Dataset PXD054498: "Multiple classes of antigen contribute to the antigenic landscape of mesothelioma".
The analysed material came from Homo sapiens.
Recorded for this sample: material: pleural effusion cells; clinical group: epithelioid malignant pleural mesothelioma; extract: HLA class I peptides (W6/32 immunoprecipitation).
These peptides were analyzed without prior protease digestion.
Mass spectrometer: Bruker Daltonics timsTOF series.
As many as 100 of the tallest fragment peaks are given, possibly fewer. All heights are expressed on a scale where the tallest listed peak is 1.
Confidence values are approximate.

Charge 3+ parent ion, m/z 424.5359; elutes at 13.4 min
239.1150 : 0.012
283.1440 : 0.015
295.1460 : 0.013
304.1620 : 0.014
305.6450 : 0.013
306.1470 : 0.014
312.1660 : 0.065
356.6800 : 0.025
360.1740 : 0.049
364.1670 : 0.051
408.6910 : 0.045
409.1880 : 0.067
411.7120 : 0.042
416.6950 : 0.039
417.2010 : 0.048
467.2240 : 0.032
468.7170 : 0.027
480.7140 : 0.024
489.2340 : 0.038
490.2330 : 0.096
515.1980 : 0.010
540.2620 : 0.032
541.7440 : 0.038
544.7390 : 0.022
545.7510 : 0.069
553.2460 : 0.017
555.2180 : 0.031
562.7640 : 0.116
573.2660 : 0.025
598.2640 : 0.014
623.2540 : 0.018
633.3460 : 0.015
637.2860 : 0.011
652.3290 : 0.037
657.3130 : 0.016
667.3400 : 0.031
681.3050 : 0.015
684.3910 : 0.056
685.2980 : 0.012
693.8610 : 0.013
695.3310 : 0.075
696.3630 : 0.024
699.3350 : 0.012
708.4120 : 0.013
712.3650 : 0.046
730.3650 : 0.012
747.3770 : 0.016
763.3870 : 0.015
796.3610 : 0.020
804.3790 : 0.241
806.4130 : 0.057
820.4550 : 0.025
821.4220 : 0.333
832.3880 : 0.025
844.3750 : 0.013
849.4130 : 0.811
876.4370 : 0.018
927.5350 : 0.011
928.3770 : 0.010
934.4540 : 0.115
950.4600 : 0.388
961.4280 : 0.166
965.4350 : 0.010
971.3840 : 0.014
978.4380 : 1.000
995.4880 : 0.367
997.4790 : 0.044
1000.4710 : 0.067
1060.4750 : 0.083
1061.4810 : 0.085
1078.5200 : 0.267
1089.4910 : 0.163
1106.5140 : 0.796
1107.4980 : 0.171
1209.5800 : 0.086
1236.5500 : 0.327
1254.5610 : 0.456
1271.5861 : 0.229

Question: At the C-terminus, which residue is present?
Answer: Phenylalanine (F).

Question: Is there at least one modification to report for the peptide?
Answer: None.

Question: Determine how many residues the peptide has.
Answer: Peptide length = 9 residues.

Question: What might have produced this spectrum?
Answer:
  HRDRFHEQF | 0.98

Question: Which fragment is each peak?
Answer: b3 409.19 | b4^2 283.14 | b5 712.37 | b5^2 356.68 | b6 849.41 | b7 978.44 | b8 1106.51 | b5-17 695.33 | b6-17 832.39 | b6-17^2 416.70 | b7-17 961.43 | b7-18^2 480.71 | b8-17 1089.49 | b8-18^2 544.74 | a6 821.42 | a7 950.46 | a8 1078.52 | precursor 1271.59

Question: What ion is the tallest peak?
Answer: m/z: 978.4380 | Ion: b7 | Description: the first 7 residues (HRDRFHE), charge 1+

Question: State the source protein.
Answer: Huntingtin-interacting protein 1-related protein (HIP1R, O75146), residues 249 to 257.